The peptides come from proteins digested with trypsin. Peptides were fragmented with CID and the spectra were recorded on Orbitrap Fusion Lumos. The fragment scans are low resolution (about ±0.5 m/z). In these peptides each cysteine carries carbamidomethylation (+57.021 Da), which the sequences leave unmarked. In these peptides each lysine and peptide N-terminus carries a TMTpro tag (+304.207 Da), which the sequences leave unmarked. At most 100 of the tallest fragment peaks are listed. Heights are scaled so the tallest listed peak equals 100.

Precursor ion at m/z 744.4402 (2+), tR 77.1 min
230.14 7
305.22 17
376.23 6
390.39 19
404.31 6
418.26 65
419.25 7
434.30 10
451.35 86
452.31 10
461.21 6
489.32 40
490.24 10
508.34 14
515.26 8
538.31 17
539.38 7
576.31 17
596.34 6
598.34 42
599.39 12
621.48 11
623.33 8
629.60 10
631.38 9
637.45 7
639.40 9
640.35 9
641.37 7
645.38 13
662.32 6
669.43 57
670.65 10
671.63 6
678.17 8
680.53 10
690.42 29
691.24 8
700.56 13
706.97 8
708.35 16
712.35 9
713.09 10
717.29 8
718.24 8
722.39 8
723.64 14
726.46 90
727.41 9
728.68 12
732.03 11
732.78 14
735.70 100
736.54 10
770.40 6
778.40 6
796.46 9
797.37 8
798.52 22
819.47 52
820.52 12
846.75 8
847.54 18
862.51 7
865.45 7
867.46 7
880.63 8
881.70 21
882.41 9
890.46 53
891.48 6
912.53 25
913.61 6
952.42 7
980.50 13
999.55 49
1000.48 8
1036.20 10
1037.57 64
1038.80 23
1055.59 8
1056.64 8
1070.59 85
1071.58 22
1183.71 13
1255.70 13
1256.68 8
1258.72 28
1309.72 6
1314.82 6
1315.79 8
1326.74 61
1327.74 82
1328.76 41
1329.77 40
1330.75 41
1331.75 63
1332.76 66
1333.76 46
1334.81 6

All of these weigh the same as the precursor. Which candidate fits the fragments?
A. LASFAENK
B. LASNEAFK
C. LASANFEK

Candidate B, LASNEAFK.

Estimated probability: 99%
Assigned peaks: 390.39 is a(1) | 418.26 is b(1) | 419.25 is b(1) M+1 | 434.30 is y(1)-NH3 | 451.35 is y(1) | 452.31 is y(1) M+1 | 461.21 is a(2) | 489.32 is b(2) | 490.24 is b(2) M+1 | 576.31 is b(3) | 598.34 is y(2) | 599.39 is y(2) M+1 | 669.43 is y(3) | 690.42 is b(4) | 691.24 is b(4) M+1 | 735.70 is parent-H2O^2+ | 798.52 is y(4) | 819.47 is b(5) | 820.52 is b(5) M+1 | 862.51 is a(6) | 890.46 is b(6) | 891.48 is b(6) M+1 | 912.53 is y(5) | 913.61 is y(5) M+1 | 999.55 is y(6) | 1000.48 is y(6) M+1 | 1037.57 is b(7) | 1070.59 is y(7) | 1071.58 is y(7) M+1